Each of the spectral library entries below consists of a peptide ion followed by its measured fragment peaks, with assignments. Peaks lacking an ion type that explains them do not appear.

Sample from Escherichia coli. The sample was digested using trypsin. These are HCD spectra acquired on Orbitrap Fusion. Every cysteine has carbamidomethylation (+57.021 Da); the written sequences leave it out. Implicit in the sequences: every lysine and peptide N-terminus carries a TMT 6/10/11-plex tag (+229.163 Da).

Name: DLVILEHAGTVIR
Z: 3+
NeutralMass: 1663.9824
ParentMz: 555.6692
mzs: [110.071, 175.119, 209.103, 271.176, 345.202, 377.222, 458.287, 545.340, 557.356, 616.377, 670.439, 753.436, 783.523, 882.480, 912.565]
intensities: [69, 19, 15, 10, 12, 38, 41, 61, 100, 90, 92, 42, 41, 25, 42]
label: ["immonium H", "y1", "HA internal", "y2-NH3", "b1", "y7^2", "b2", "y5", "b3", "y6", "b4", "y7", "b5", "y8", "b6"]
Assignment confidence: 99%

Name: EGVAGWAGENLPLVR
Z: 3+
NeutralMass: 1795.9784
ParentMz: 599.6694
mzs: [159.076, 159.091, 175.119, 183.149, 187.071, 211.144, 216.098, 216.113, 242.666, 244.092, 244.108, 257.161, 274.187, 301.114, 310.212, 315.145, 387.271, 467.297, 484.324, 487.314, 515.309, 586.346, 597.408, 643.367, 694.424, 711.450, 801.451, 829.446, 840.492, 880.489, 897.514, 900.483, 951.525, 957.504, 968.551, 1200.589]
intensities: [3, 66, 17, 5, 8, 8, 4, 6, 7, 3, 8, 3, 4, 8, 3, 3, 5, 15, 70, 13, 33, 36, 15, 100, 5, 32, 23, 30, 11, 6, 70, 14, 3, 8, 26, 5]
label: ["GE-CO internal", "immonium W", "y1", "LP-CO internal", "GE internal", "LP internal", "EN-CO internal", "GW-CO internal", "y4^2", "EN internal", "GW internal", "y2-NH3", "y2", "GEN internal", "PLV internal", "AGW internal", "y3", "y4-NH3", "y4", "a3", "b3", "b4", "y5", "b5", "y6-NH3", "y6", "a6", "b6", "y7", "y8-NH3", "y8", "b7", "y9-NH3", "b8", "y9", "b10"]
Assignment confidence: 99%